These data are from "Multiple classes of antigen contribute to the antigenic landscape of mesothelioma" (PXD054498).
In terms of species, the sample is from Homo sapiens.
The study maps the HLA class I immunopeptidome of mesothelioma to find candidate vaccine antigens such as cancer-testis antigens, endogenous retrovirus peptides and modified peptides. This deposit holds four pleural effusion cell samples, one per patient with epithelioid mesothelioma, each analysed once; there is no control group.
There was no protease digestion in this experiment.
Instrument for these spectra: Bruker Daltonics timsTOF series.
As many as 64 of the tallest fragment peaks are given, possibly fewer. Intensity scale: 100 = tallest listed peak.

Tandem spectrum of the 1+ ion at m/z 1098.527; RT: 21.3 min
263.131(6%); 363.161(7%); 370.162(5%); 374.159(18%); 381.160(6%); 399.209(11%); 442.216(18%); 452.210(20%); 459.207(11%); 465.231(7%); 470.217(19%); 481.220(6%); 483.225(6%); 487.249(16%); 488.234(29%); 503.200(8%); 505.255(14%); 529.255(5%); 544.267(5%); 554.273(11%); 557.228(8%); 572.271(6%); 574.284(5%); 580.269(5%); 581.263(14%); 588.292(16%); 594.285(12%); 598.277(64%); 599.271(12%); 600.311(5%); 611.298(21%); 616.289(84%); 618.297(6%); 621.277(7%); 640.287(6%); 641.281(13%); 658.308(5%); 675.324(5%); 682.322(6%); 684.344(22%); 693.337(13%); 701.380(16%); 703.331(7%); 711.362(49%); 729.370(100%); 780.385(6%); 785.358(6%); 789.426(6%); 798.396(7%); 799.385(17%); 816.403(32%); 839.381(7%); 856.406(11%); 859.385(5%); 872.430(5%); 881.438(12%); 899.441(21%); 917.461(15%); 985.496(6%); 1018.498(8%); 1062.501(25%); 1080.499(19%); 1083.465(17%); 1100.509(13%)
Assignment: EISSAQISTY (prob. 99%)
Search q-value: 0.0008
Protein: Ciliogenesis and planar polarity effector 1 (CPLANE1, Q9H799)
Species: Homo sapiens
Order taken from the database: E1-I2
Peak identities:
729.37  b7
616.29  b6
598.28  b6-H2O
711.36  b7-H2O
816.40  b8
488.23  b5
899.44  b9-H2O
611.30  y5
470.22  b5-H2O
1080.50  prec-H2O
374.16  int(SSAQ)
799.39  b8-NH3
588.29  a6
701.38  a7
917.46  b9
599.27  b6-NH3
594.29  y5-NH3
856.41  y8
465.23  y4-H2O
798.40  b8-H2O
839.38  y8-NH3
682.32  y6
483.23  y4
370.16  y3